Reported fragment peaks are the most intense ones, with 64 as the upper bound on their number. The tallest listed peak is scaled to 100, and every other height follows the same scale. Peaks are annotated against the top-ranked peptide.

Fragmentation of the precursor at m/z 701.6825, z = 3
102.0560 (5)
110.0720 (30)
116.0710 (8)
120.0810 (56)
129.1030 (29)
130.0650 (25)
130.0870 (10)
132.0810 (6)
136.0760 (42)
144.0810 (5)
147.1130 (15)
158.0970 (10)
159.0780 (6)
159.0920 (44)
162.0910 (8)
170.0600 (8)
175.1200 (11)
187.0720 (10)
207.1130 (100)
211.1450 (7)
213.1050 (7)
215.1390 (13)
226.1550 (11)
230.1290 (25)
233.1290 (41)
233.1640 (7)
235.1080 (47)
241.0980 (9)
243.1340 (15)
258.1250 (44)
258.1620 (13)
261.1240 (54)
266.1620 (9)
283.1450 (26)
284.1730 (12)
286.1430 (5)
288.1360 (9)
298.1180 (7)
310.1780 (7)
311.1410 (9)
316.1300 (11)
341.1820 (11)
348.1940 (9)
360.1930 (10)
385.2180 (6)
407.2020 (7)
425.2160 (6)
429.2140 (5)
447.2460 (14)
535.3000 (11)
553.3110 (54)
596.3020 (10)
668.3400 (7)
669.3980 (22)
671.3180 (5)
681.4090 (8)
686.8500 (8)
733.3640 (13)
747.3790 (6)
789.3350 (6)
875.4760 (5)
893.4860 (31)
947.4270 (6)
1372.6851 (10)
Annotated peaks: 147.1130 is y1+ +K; 284.1730 is y2+ +H; 385.2180 is y3+ +T; 553.3110 is y5+ +PA; 668.3400 is y6+ +D; 893.4860 is y8+ +PK; 447.2460 is y8++; 671.3180 is y12++; 235.1080 is b2+ +SF; 348.1940 is b3+ +I; 129.1030 is y1-H2O+; 130.0870 is y1-NH3+; 266.1620 is y2-H2O+; 535.3000 is y5-H2O+; 875.4760 is y8-H2O+; 207.1130 is a2+; 159.0780 is int GE-CO; 187.0720 is int GE; 215.1390 is int IE-CO; 226.1550 is int PK; 243.1340 is int IE; 288.1360 is int EW-CO; 298.1180 is int EW-H2O; 316.1300 is int EW; 341.1820 is int DPK; 407.2020 is int PATH; 429.2140 is int IEW; 102.0560 is immonium E; 110.0720 is immonium H; 120.0810 is immonium F; 159.0920 is immonium W
Top hit: SFIEWVGEFDPKDPATHK
Est. probability: 90%
Modified residues: none | Calculated mass: 2102.0109 Da | Mass error: +7.0 ppm | Backbone bonds with an ion: 9 of 17 | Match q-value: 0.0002 | Order not shown by the fragments: S1-F2, E4-V6, G7-D10, P11-K12, P14-A15

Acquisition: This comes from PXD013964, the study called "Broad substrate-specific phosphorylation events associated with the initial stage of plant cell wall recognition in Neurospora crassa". Origin (species): Neurospora crassa. Conditions of this sample: strain: FGSC 2489; genotype: wild type; medium: Vogel's salts, pre-grown on 2% sucrose; treatment: D-galacturonic acid + L-rhamnose; dose: 1 mM each; time: 2 minute. Protease for the digest: trypsin. Measured on Q Exactive.